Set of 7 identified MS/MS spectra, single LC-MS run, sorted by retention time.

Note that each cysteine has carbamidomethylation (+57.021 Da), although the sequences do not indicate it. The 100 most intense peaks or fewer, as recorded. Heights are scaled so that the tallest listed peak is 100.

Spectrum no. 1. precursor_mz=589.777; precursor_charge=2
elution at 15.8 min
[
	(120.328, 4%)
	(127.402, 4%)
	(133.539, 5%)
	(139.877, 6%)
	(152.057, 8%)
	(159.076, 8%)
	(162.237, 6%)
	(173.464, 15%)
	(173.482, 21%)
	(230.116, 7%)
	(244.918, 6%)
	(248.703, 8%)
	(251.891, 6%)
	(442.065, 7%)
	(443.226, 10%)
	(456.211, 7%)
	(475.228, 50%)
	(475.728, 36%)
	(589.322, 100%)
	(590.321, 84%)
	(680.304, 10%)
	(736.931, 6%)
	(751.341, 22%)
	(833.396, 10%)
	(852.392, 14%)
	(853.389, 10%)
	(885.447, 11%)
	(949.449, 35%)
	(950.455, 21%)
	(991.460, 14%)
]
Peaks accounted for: 159.076 -> b2 | 230.116 -> b3 | 443.226 -> y9-CH4SO++ | 475.228 -> y9++ | 475.728 -> y9++ iso1 | 680.304 -> y6 | 751.341 -> y7 | 852.392 -> y8 | 853.389 -> y8 iso1 | 885.447 -> y9-CH4SO | 949.449 -> y9 | 950.455 -> y9 iso1
Peptide call: SAAPTASM(ox)VDGR
Chance of being right: 90%
Bond coverage: 5 of 11
Residues whose order the peaks leave open: S1-A2, S7-R12

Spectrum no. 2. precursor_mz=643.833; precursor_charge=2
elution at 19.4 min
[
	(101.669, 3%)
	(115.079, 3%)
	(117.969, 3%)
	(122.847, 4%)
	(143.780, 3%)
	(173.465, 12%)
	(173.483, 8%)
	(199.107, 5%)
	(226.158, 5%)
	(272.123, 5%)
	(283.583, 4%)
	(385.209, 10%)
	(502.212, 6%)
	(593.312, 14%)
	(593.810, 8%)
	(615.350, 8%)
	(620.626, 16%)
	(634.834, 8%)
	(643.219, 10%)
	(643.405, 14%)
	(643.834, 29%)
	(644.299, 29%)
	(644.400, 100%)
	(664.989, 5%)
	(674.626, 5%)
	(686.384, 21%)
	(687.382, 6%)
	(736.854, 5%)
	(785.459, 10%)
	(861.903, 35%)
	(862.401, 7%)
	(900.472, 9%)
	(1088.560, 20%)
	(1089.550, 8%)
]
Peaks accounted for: 199.107 -> b2 | 226.158 -> y2-H2O | 502.212 -> b5 | 593.312 -> y13++ | 593.810 -> y13++ iso1 | 615.350 -> y7 | 634.834 -> parent-H2O++ | 643.834 -> parent++ | 686.384 -> y8 | 687.382 -> y8 iso1 | 785.459 -> y9 | 900.472 -> y10 | 1088.560 -> y12
Peptide call: TPSTDVAAAGTAPK
Chance of being right: 90%
Bond coverage: 6 of 13
Residues whose order the peaks leave open: S3-T4, A8-K14

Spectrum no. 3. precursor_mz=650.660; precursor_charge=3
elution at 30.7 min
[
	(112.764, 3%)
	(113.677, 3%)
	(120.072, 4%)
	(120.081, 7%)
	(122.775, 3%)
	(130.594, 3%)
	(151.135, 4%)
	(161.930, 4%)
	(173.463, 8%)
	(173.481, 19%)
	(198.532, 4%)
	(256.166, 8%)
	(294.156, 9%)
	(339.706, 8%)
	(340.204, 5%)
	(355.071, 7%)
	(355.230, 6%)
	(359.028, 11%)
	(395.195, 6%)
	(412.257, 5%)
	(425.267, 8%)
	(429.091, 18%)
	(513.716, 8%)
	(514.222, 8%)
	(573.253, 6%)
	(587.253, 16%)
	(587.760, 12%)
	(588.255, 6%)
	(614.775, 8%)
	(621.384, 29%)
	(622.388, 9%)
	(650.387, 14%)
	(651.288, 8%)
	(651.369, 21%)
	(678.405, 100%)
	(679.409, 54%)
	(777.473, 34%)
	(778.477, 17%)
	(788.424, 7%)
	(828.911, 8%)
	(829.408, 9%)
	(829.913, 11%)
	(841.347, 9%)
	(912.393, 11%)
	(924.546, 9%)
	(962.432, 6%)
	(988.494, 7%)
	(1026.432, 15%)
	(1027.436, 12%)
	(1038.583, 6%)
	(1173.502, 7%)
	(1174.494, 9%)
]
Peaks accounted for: 120.081 -> immonium F | 294.156 -> b3 | 339.706 -> y6++ | 340.204 -> y6++ iso1 | 425.267 -> y3 | 513.716 -> b10++ | 514.222 -> b10++ iso1 | 587.253 -> b11++ | 587.760 -> b11++ iso1 | 621.384 -> y5 | 622.388 -> y5 iso1 | 678.405 -> y6 | 679.409 -> y6 iso1 | 777.473 -> y7 | 778.477 -> y7 iso1 | 828.911 -> y15++ | 829.408 -> y15++ iso1 | 829.913 -> y15++ iso2 | 841.347 -> b8 | 912.393 -> b9 | 924.546 -> y8 | 962.432 -> b10-CH4SO | 1026.432 -> b10 | 1027.436 -> b10 iso1 | 1038.583 -> y9 | 1173.502 -> b11
Peptide call: VGHPTSDM(ox)ANFVGPVIHR
Chance of being right: 90%
Bond coverage: 8 of 17
Residues whose order the peaks leave open: V1-H3, P4-M8, P14-V15, I16-R18

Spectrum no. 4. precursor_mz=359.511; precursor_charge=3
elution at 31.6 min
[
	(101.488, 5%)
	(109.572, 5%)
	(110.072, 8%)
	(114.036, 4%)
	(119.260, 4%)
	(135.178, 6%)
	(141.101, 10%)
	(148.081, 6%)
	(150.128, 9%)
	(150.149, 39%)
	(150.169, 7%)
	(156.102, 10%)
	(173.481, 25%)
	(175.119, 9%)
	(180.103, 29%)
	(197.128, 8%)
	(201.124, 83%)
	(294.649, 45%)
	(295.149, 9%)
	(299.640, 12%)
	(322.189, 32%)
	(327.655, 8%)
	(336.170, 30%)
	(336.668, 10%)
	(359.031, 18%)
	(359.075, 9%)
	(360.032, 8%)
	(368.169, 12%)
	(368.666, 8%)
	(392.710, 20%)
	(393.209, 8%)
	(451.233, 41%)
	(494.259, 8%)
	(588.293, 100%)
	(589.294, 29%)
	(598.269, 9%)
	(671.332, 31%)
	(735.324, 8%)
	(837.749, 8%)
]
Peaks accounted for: 110.072 -> immonium H | 175.119 -> y1 | 201.124 -> a2 | 294.649 -> y4++ | 295.149 -> y4++ iso1 | 322.189 -> y2 | 336.170 -> y5-CH4SO++ | 336.668 -> y5-CH4SO++ iso1 | 368.169 -> y5++ | 451.233 -> y3 | 588.293 -> y4 | 589.294 -> y4 iso1 | 671.332 -> y5-CH4SO | 735.324 -> y5
Peptide call: DILM(ox)HEFR
Chance of being right: 99%
Bond coverage: 5 of 7
Residues whose order the peaks leave open: D1-L3

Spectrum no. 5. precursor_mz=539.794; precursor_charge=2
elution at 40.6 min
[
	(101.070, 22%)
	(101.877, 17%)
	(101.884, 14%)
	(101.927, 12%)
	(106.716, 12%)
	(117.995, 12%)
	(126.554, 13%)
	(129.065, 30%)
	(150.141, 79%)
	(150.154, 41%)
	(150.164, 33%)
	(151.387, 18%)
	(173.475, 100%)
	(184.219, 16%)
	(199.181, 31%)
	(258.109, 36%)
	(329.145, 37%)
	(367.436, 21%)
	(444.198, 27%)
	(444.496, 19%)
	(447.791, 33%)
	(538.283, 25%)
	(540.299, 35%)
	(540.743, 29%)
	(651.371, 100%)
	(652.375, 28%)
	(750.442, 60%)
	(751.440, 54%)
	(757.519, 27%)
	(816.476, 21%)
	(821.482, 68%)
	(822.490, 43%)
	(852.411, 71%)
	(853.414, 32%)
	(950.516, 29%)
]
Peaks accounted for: 101.070 -> a2 | 129.065 -> b2 | 258.109 -> b3 | 329.145 -> b4 | 651.371 -> y5 | 652.375 -> y5 iso1 | 750.442 -> y6 | 751.440 -> y6 iso1 | 821.482 -> y7 | 822.490 -> y7 iso1 | 950.516 -> y8
Peptide call: GAEAVLEYVK
Chance of being right: 90%
Bond coverage: 4 of 9
Residues whose order the peaks leave open: G1-A2, L6-K10

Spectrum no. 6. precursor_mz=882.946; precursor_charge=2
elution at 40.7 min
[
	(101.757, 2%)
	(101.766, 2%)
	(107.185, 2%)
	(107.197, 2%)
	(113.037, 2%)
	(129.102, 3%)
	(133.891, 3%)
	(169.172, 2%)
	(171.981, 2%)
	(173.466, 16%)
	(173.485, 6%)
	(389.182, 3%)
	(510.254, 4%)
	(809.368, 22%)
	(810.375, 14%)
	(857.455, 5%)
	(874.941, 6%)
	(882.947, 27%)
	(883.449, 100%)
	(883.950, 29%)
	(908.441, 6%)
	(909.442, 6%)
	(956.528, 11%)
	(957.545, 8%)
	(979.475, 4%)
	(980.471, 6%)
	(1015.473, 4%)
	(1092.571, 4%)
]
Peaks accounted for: 129.102 -> y1-H2O | 510.254 -> y4 | 809.368 -> y7 | 810.375 -> y7 iso1 | 857.455 -> b8 | 882.947 -> parent++ | 908.441 -> y8 | 909.442 -> y8 iso1 | 956.528 -> b9 | 979.475 -> y9 | 1092.571 -> y10
Peptide call: KLDGCVIAVPSDFSEK
Chance of being right: 90%
Bond coverage: 5 of 15
Residues whose order the peaks leave open: K1-V6, P10-D12, F13-K16

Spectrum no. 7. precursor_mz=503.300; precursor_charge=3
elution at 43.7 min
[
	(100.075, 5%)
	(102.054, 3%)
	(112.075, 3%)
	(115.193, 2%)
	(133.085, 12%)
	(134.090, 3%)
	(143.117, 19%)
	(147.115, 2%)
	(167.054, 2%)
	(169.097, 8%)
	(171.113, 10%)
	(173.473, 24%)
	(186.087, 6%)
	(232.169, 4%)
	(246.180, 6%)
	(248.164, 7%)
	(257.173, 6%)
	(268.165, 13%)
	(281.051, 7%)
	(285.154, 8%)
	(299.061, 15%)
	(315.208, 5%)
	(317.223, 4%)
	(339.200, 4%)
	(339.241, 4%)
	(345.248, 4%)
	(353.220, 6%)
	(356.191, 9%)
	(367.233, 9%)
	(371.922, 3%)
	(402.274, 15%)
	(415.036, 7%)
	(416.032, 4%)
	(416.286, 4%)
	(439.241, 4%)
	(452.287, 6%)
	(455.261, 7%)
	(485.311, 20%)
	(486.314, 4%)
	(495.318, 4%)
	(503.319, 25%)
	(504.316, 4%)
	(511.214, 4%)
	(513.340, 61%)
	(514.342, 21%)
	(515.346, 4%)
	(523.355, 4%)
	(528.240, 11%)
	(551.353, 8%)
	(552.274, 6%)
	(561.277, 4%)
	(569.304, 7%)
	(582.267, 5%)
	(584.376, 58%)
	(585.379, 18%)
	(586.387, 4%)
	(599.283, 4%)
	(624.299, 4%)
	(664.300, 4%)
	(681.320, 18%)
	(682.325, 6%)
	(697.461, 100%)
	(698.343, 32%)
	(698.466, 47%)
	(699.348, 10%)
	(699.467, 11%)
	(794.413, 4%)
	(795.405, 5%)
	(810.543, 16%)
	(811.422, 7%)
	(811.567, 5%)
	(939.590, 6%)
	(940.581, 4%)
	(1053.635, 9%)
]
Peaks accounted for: 102.054 -> immonium E | 143.117 -> a2 | 147.115 -> y1 | 169.097 -> int AP | 171.113 -> b2 | 186.087 -> int AN | 246.180 -> y2 | 257.173 -> y5++ | 268.165 -> int PAV | 285.154 -> int VAN | 339.200 -> int APAV | 345.248 -> y3 | 353.220 -> int IAPA | 356.191 -> b4 | 367.233 -> int PAVV | 416.286 -> y4 | 455.261 -> b5 | 513.340 -> y5 | 514.342 -> y5 iso1 | 515.346 -> y5 iso2 | 552.274 -> b6-NH3 | 569.304 -> b6 | 584.376 -> y6 | 585.379 -> y6 iso1 | 586.387 -> y6 iso2 | 681.320 -> b7-NH3 | 682.325 -> b7-NH3 iso1 | 697.461 -> y7 | 698.343 -> b7 | 698.466 -> y7 iso1 | 699.348 -> b7 iso1 | 699.467 -> y7 iso2 | 810.543 -> y8 | 811.422 -> b8 | 939.590 -> y9 | 1053.635 -> y10
Peptide call: AVANVNEIIAPAVVK
Chance of being right: 99%
Bond coverage: 12 of 14
Residues whose order the peaks leave open: A1-V2, A3-N4

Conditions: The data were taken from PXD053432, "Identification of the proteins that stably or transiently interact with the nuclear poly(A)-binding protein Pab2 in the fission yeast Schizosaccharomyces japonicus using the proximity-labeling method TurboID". The origin of the sample is Schizosaccharomyces japonicus. The digest was prepared with trypsin. Fragmentation: HCD; instrument: Orbitrap Fusion.